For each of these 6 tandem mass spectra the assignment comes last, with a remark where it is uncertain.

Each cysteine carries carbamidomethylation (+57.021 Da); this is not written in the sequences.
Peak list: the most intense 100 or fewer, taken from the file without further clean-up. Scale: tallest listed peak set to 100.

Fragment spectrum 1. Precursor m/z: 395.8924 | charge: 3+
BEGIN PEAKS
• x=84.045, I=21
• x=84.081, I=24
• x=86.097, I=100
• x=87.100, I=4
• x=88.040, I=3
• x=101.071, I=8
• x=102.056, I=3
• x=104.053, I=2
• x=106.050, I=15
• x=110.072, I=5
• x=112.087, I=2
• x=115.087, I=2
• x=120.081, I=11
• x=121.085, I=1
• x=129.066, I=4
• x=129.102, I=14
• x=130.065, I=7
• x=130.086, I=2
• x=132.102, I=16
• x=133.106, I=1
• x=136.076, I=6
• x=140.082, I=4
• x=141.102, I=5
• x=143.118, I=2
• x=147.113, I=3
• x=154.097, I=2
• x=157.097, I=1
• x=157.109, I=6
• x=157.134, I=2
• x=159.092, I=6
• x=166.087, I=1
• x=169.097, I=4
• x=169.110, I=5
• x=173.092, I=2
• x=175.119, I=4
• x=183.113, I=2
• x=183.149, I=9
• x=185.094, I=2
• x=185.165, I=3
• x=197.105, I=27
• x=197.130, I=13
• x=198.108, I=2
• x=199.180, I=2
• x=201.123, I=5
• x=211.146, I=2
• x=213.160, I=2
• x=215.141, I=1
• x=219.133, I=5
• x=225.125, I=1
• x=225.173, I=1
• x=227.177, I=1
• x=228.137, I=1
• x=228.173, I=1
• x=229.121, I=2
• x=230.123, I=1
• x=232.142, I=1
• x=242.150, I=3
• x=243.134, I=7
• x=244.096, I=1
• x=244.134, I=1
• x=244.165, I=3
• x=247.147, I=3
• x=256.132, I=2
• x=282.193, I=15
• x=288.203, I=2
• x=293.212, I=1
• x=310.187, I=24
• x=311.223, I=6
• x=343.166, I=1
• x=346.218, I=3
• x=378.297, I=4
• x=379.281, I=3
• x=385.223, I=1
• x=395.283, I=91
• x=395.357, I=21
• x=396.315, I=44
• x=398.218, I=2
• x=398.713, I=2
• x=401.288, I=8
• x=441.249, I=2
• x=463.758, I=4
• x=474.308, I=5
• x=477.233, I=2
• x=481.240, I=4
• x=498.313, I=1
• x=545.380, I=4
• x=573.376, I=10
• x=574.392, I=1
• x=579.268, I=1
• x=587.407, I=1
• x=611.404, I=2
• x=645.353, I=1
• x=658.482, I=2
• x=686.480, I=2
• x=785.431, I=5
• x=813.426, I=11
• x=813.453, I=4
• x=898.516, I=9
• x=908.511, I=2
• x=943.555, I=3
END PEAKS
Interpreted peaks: -
Interpretation: no peptide assigned
Precursor neutral mass: 1184.655 Da

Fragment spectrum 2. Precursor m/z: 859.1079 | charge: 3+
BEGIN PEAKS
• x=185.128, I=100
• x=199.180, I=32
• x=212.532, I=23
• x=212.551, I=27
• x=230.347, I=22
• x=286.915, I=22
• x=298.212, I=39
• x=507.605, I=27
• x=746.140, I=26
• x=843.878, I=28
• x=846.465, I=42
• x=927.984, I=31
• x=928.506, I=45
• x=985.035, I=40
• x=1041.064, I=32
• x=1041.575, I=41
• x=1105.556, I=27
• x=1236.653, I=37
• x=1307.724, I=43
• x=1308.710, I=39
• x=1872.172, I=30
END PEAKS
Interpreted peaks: -
Interpretation: unidentified
Precursor neutral mass: 2574.302 Da

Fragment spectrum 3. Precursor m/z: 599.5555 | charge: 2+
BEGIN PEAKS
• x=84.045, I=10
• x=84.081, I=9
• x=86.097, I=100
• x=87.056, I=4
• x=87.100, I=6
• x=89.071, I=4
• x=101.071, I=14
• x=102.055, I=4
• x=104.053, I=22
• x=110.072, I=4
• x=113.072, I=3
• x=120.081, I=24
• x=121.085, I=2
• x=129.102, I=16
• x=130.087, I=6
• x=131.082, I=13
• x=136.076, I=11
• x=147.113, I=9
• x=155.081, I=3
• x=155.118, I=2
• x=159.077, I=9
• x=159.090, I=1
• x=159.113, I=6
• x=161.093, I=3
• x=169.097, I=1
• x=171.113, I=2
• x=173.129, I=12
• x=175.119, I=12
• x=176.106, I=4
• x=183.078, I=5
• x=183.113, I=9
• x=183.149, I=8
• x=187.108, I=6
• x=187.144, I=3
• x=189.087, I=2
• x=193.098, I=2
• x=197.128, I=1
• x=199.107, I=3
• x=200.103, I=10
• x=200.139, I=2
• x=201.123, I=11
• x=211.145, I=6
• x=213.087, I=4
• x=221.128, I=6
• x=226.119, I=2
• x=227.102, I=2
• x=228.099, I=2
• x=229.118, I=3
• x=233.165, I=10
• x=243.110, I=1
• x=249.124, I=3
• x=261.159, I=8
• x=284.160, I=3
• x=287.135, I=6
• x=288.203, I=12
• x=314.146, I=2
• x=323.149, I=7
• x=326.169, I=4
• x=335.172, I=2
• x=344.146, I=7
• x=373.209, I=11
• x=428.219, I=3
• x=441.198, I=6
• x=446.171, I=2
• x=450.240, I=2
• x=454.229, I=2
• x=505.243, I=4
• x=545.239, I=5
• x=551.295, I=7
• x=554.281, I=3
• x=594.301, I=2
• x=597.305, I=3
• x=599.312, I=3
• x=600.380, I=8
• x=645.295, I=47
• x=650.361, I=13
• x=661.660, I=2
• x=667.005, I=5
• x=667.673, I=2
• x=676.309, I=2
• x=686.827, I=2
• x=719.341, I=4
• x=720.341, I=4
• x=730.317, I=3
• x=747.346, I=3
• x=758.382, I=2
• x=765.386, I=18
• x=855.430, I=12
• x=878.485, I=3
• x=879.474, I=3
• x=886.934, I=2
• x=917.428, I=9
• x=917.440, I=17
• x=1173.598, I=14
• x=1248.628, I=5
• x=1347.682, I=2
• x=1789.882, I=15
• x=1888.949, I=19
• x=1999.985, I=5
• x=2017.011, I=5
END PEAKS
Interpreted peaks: -
Interpretation: unassigned
Precursor neutral mass: 1197.096 Da

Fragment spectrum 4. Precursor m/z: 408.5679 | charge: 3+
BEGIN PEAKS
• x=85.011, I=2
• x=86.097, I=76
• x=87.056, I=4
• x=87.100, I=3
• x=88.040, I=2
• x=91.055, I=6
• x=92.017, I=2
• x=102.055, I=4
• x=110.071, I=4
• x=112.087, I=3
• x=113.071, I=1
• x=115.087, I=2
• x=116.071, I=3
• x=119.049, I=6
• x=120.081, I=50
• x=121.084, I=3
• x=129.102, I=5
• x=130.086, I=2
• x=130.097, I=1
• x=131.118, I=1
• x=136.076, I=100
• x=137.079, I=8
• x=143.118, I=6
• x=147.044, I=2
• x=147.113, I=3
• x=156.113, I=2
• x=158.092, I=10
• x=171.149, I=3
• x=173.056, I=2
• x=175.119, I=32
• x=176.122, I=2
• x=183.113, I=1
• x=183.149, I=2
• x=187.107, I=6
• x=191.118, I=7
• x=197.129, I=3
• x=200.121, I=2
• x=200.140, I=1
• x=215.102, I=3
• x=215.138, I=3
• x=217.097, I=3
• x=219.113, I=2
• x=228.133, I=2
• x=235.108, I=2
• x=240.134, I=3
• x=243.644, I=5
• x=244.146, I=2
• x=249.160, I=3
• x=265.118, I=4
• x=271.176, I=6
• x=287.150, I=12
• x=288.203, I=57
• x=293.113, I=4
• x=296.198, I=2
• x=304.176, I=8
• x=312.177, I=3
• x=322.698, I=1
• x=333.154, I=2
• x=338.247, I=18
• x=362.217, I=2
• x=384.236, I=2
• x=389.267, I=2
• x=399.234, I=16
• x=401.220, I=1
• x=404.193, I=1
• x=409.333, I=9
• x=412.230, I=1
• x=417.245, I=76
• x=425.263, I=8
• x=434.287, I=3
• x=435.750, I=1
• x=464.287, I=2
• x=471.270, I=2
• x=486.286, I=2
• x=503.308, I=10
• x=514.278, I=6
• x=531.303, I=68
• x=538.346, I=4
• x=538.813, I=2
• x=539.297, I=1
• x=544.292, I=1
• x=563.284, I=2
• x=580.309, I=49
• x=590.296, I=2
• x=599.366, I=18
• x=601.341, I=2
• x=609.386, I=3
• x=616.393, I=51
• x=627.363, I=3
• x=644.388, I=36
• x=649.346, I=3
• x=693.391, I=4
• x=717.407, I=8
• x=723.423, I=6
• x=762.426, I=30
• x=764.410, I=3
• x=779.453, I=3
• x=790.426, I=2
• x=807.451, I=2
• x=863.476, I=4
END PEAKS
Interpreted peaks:
y1+	175.119
y2+	288.203
y3+	417.245
y4+	580.309
y5+	693.391
y8++	538.813
b2+	304.176
b4+	531.303
b5+	644.388
b5++	322.698
b6+	807.451
y1-NH3+	158.092
y2-NH3+	271.176
y3-H2O+	399.234
y3-H2O++	200.121
y4-NH3+	563.284
b2-NH3+	287.150
b4-NH3+	514.278
b5-NH3+	627.363
b6-NH3+	790.426
a3+	389.267
a4+	503.308
a5+	616.393
a6+	779.453
int LN-CO	200.140
int LN	228.133
int YE-CO	265.118
int YE	293.113
int RLN	384.236
immonium L/I	86.097
immonium N	87.056
immonium E	102.055
immonium R-NH3	112.087
immonium F	120.081
immonium Y	136.076
immonium L/I 13C	87.100
immonium F 13C	121.084
immonium Y 13C	137.079
y1+ 13C	176.122
Interpretation: FRLNLYELR 98%
Backbone bonds with an ion: 7 of 8; From protein: Proteasome subunit beta (NEMVEDRAFT_v1g99390, A7S085); Position in protein: 69-77; Precursor neutral mass: 1222.682 Da; Order taken from the database: L3-N4

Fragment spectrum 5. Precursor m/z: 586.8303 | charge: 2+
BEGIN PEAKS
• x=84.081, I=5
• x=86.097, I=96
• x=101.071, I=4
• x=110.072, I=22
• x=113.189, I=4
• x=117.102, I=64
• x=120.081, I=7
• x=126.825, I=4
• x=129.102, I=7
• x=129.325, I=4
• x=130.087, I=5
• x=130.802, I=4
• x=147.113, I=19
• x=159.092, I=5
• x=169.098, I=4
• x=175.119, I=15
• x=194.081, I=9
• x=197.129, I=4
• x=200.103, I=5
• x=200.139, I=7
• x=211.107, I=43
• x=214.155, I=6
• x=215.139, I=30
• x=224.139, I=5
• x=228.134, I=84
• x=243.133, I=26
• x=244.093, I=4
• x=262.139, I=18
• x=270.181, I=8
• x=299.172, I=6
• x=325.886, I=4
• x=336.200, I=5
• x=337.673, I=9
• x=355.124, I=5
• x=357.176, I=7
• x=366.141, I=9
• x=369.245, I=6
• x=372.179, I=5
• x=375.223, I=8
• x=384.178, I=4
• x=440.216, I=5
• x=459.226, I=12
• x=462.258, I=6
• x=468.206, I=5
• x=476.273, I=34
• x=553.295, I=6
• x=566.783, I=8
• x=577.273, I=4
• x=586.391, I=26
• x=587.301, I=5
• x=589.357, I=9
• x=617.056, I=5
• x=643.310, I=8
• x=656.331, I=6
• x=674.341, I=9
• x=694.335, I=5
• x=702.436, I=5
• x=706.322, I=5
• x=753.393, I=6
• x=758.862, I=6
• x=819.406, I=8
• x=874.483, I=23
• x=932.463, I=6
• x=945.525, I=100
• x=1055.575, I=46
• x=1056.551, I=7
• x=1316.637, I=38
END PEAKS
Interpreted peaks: -
Interpretation: not identified
Precursor neutral mass: 1171.646 Da

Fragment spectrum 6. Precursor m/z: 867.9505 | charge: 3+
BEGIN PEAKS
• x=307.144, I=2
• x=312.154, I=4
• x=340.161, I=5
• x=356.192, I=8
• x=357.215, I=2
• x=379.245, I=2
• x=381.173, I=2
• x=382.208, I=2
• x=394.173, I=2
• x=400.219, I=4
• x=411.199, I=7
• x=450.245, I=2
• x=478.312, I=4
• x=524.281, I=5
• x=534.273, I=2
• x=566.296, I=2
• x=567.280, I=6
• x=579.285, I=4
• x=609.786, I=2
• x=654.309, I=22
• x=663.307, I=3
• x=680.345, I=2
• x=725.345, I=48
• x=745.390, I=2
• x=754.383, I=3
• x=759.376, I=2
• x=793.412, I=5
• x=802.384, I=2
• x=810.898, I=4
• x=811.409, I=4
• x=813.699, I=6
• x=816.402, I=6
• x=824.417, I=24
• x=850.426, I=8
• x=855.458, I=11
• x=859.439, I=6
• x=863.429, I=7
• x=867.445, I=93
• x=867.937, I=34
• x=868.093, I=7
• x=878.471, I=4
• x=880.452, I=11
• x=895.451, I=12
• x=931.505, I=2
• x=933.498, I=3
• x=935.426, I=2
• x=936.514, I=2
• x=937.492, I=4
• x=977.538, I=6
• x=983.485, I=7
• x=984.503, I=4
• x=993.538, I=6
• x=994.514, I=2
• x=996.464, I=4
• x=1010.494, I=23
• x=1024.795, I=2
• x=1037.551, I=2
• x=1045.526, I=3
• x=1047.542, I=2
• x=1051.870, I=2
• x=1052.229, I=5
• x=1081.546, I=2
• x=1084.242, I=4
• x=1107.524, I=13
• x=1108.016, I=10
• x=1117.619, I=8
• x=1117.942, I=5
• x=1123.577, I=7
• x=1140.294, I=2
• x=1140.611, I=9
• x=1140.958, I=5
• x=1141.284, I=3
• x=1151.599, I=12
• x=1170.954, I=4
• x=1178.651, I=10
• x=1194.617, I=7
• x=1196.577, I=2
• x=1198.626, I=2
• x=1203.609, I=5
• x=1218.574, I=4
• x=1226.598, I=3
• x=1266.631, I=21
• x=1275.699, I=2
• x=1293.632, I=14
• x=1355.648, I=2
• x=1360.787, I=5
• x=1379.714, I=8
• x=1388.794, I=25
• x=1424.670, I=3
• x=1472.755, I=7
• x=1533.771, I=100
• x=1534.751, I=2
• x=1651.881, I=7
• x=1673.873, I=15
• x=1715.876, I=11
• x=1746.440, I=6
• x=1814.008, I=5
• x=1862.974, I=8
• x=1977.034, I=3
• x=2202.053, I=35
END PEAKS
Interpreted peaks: -
Interpretation: none found
Precursor neutral mass: 2600.830 Da

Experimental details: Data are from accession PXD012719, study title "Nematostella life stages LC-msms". The sample originates from Nematostella vectensis. Digestion enzyme: trypsin. The experiment used Q Exactive as its mass spectrometer. Peaks come from MaxQuant's processed lists, in which most multiply charged fragments are given as 1+.